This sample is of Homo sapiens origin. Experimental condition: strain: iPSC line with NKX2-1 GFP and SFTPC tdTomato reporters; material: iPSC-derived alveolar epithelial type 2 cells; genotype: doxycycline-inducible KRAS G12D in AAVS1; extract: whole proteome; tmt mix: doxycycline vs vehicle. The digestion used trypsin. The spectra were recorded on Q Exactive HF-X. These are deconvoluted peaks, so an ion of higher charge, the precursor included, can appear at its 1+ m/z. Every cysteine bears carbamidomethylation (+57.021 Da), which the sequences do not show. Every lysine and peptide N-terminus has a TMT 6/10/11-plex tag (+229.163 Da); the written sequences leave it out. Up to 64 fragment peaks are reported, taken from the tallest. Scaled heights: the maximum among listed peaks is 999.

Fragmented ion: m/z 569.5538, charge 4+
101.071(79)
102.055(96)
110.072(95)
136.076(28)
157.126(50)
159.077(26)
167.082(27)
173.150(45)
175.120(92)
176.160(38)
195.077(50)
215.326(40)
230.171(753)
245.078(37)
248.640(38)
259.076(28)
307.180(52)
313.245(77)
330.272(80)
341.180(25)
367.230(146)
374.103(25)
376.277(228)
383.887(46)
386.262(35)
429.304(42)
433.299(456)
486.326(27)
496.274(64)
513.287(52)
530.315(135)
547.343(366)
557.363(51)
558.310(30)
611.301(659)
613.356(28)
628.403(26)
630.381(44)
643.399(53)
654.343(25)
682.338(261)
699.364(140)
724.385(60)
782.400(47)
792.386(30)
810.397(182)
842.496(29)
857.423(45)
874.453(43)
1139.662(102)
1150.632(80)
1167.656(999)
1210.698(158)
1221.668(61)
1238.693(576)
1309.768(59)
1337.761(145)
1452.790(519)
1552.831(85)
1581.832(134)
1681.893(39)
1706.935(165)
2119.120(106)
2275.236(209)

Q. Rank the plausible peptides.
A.
1) HEDAQKAVDEM[+15.9949]NGK - firm, 99%

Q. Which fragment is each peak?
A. 1167.656 [b6]; 230.171 [tag ion]; 611.301 [b3]; 1238.693 [b7]; 1452.790 [b9]; 433.299 [y2]; 547.343 [y3]; 682.338 [b4]; 376.277 [y1]; 810.397 [b5]; 1210.698 [a7]; 367.230 [b1]; 1337.761 [b8]; 530.315 [y3-NH3]; 1581.832 [b10]; 1139.662 [a6]; 102.055 [imm(E)]; 110.072 [imm(H)]; 1150.632 [b6-NH3]; 101.071 [imm(Q)]; 496.274 [b2]; 1221.668 [b7-NH3]; 1309.768 [a8]; 643.399 [internal-KAVD]; 557.363 [internal-AQK]; 782.400 [a5]; 630.381 [y4-CH4SO]; 874.453 [y6-CH4SO]; 429.304 [internal-KA]; 248.640 [b2 2+]; 245.078 [internal-ED]; 792.386 [b5-H2O]; 486.326 [internal-QK]; 628.403 [internal-AQKA]; 654.343 [a4]

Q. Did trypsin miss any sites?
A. No cut occurred after K6, so the count is 1.

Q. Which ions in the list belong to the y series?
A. y1, y2 and y3.